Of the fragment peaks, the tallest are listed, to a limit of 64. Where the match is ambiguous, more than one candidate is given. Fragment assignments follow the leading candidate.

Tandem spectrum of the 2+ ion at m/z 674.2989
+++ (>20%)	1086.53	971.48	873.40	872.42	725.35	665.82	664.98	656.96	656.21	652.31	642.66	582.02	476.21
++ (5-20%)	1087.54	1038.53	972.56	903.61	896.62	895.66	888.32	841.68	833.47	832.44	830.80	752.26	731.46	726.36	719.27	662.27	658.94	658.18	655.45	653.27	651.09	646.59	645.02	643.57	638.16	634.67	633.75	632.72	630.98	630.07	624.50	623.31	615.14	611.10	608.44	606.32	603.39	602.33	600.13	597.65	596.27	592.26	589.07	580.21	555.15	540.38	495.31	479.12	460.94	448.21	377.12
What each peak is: y4 = 495.31, y5 +T = 596.27, y6 +E = 725.35, y7 +F = 872.42, y8 +V = 971.48, y9 +D = 1086.53, b3 +M[+15.9949]ND = 377.12, b4 +V = 476.21, b5 +F = 623.31, b6 +E = 752.26, b9 +TNA = 1038.53, b5-NH3 = 606.32, a4 = 448.21, parent-H2O++ = 664.98, b5 isotope = 624.50, y6 isotope = 726.36, y7 isotope = 873.40, y8 isotope = 972.56, y9 isotope = 1087.54
Best match: M[+15.9949]NDVFETNAYK (99%)
Formula: C58H86N14O21S | Share of listed intensity explained: 44% | Bond coverage: 7 of 10 | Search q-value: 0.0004 | Stretches of unproven order: M1-N2, N8-A9, Y10-K11

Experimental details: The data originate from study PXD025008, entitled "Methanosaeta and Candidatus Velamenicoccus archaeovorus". Experimental condition: run type: fraction series; organism: Methanosaeta and Candidatus Velamenicoccus archaeovorus (enrichment culture); material: cells; medium: methanogenic medium with limonene as carbon source; fraction: gel slice 01. Cleavage enzyme: trypsin. Fragmentation by CID; spectra measured on LTQ Orbitrap Velos. Fragment m/z values are accurate only to about 0.5.